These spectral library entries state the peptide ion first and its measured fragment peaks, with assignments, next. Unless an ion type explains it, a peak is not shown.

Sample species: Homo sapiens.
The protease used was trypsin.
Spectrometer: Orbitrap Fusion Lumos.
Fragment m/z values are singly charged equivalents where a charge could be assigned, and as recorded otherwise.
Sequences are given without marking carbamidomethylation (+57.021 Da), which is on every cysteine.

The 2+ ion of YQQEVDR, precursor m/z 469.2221
136.076	58	immonium Y
175.119	10	y1
290.145	3	y2
292.129	23	b2
460.710	3	p-NH3++
518.256	13	y4
628.307	10	y5-H2O
629.289	14	y5-NH3
646.316	100	y5
757.347	27	y6-NH3
774.373	3	y6
Chance of being right: 0.99

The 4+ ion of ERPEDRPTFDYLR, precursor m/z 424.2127
120.081	73	immonium F
136.076	42	immonium Y
158.092	5	y1-NH3
175.119	43	y1
248.114	9	b4-NH3++
268.140	9	b2-H2O
269.124	8	b2-NH3
271.176	6	y2-NH3
286.150	7	b2
288.203	78	y2
451.266	88	y3
548.282	16	y4-H2O
566.293	71	y4
627.271	7	b5
765.363	13	b6-H2O
783.374	10	b6
953.480	29	a8
963.463	100	b8-H2O
981.474	81	b8
1100.549	42	a9
1110.531	19	b9-H2O
1128.541	30	b9
1182.591	5	y9
1225.556	51	b10-H2O
1243.568	95	b10
1311.629	5	y10
Chance of being right: 0.99

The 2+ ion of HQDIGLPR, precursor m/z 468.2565
110.071	25	immonium H
175.119	3	y1
248.113	1	b2-H2O
249.098	9	b2-NH3
255.145	4	y2-NH3
266.124	14	b2
272.171	14	y2
385.256	2	y3
459.253	2	p-H2O++
664.339	2	b6
670.388	48	y6
780.435	5	y7-H2O
798.446	39	y7
935.502	100	p
Chance of being right: 0.99